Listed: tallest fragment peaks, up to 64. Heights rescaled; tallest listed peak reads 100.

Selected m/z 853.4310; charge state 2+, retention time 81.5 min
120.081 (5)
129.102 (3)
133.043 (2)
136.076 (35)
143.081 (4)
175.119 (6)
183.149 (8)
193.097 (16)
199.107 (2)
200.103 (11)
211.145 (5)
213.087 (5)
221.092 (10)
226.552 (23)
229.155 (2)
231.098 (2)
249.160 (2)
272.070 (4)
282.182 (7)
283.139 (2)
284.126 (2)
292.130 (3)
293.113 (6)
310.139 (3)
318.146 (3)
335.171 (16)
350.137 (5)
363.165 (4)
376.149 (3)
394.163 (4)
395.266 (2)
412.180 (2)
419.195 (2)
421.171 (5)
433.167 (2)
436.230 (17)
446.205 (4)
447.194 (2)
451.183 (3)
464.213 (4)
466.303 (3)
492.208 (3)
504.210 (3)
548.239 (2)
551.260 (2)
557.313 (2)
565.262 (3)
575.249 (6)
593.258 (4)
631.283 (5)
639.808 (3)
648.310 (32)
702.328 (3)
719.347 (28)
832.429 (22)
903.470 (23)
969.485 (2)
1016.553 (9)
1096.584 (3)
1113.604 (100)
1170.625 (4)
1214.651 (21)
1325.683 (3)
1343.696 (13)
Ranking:
  AAGYETPLALAPDFNR, 99%
Formula: C77H116N20O24 | Calculated monoisotopic mass: 1704.8471 Da | Mass error: +0.2 ppm | Backbone bonds with an ion: 13 of 15 | Protein match: Carbohydrate ABC transporter substrate-binding protein, CUT1 family (Ferpe_1601, H9UDR7) | Location: 175-190 | Taxon: Fervidobacterium pennivorans | Precursor neutral mass: 1704.847 Da
What each peak is: 120.081 -> F immonium; 136.076 -> Y immonium; 143.081 -> b2; 175.119 -> y1; 183.149 -> int PL-CO; 193.097 -> int GY-CO; 199.107 -> int TP; 200.103 -> b3; 211.145 -> int PL; 213.087 -> int PD; 221.092 -> int GY; 231.098 -> int ET; 282.182 -> int PLA; 284.126 -> int APD; 292.130 -> int AGY; 293.113 -> int YE; 335.171 -> a4; 350.137 -> int GYE; 363.165 -> b4; 376.149 -> int YET-H2O; 394.163 -> int YET; 395.266 -> int PLAL; 421.171 -> int AGYE; 436.230 -> y3; 451.183 -> int GYET; 464.213 -> a5; 466.303 -> int PLALA; 492.208 -> b5; 551.260 -> y4; 565.262 -> a6; 575.249 -> b6-H2O; 593.258 -> b6; 631.283 -> y5-NH3; 648.310 -> y5; 719.347 -> y6; 832.429 -> y7; 903.470 -> y8; 1016.553 -> y9; 1096.584 -> y10-NH3; 1113.604 -> y10; 1214.651 -> y11; 1325.683 -> y12-H2O; 1343.696 -> y12

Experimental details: Sample species: Fervidobacterium pennivorans DSM 9078. The sample: strain: DSM 9078; genome: CP003260. Cleavage enzyme: trypsin. Spectra were acquired on Orbitrap Exploris 480.